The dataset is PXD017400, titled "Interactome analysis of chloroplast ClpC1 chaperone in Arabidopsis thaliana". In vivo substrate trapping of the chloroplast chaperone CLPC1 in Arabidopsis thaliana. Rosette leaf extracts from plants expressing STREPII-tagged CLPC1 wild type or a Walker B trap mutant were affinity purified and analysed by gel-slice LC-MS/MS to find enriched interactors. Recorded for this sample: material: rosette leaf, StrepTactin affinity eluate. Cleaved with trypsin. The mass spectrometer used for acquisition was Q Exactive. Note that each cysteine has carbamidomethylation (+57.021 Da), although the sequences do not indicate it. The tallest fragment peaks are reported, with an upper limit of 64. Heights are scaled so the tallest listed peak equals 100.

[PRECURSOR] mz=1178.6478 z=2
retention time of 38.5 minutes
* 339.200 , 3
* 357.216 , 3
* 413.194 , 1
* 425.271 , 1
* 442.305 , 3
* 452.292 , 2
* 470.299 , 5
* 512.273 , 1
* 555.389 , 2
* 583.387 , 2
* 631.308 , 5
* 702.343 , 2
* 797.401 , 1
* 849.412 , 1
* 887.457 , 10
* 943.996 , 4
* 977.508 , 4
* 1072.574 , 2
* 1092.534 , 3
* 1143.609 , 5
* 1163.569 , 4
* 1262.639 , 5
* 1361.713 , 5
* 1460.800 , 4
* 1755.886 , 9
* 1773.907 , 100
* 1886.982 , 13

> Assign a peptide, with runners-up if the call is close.
GVSLLLPTDVVVADKFAPDANSK 99%

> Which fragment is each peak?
{"631.308": "y6", "702.343": "y7", "849.412": "y8", "977.508": "y9", "1092.534": "y10", "1163.569": "y11", "1262.639": "y12", "1361.713": "y13", "1773.907": "y17", "887.457": "y17++", "1886.982": "y18", "943.996": "y18++", "357.216": "b4", "470.299": "b5", "583.387": "b6", "1755.886": "y17-H2O", "339.200": "b4-H2O", "452.292": "b5-H2O", "442.305": "a5", "555.389": "a6", "512.273": "internal PTDVV"}

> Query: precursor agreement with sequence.
Theory gives m/z 1178.6416; the error is then +5.3 ppm.